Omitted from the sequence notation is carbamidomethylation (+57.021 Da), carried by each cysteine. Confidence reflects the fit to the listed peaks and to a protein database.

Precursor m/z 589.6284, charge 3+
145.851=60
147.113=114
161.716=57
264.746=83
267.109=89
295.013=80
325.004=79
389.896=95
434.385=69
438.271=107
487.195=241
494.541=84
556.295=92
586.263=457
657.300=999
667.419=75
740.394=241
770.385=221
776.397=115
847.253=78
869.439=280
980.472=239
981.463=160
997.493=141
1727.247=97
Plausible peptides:
- HEGYVALQESTNKYK, probability 99%
Calculated monoisotopic mass: 1765.8635 Da; Precursor mass error: -0.1 ppm; Share of listed intensity explained: 72%; Species: Flavobacterium johnsoniae
Fragment matches: y1 at 147.113 | y3 at 438.271 | y6 at 740.394 | y7 at 869.439 | y8 at 997.493 | b2 at 267.109 | b4 at 487.195 | b5 at 586.263 | b6 at 657.300 | b7 at 770.385 | y8-NH3 at 980.472

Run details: The sample is from Flavobacterium johnsoniae UW101. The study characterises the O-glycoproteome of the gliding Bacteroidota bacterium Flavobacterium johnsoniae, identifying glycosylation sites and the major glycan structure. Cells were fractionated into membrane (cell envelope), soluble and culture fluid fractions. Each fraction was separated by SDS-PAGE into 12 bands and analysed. The sample: strain: UW101; extract: SDS-PAGE gel bands, trypsin digest. Protein digestion was performed with trypsin. Data were collected on Orbitrap Fusion Lumos.